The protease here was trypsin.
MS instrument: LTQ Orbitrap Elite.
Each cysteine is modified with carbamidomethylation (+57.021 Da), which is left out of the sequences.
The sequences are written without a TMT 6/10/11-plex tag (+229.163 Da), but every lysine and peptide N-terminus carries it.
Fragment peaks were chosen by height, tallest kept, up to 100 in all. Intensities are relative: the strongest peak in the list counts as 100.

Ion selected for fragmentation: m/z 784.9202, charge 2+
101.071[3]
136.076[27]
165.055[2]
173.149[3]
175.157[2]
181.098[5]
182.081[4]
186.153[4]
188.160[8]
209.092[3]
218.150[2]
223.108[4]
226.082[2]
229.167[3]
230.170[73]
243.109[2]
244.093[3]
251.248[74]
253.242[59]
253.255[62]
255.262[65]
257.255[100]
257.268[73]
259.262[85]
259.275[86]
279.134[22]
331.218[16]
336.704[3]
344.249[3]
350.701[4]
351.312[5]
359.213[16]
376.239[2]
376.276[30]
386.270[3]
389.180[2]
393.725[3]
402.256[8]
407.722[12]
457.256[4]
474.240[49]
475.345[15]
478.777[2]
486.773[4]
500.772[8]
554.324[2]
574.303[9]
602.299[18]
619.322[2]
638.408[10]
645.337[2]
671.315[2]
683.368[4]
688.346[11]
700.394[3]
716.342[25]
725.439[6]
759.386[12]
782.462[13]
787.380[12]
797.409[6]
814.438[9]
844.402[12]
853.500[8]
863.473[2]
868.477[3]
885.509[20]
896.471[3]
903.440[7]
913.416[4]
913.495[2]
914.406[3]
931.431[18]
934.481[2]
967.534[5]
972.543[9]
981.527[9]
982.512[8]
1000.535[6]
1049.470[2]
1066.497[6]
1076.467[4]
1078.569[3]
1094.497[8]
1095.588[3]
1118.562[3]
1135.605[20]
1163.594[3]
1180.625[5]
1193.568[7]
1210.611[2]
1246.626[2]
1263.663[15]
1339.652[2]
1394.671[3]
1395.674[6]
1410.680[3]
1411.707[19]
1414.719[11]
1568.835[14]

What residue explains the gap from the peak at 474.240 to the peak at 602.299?
Here the gap is 128.059, a match for glutamine (Q) with its residue mass of 128.059.

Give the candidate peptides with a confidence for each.
EDQNAGSYVK (confidence 99%)

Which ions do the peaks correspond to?
376.28 → y1
475.35 → y2
638.41 → y3
725.44 → y4
782.46 → y5
853.50 → y6
967.53 → y7
359.21 → b1
474.24 → b2
602.30 → b3
716.34 → b4
787.38 → b5
844.40 → b6
931.43 → b7
1094.50 → b8
1193.57 → b9
1078.57 → y8-17
913.42 → b7-18
914.41 → b7-17
331.22 → a1
574.30 → a3
688.35 → a4
759.39 → a5
903.44 → a7
1066.50 → a8
1568.84 → precursor
243.11 → int(NAG)
101.07 → immonium Q
136.08 → immonium Y
230.17 → tag ion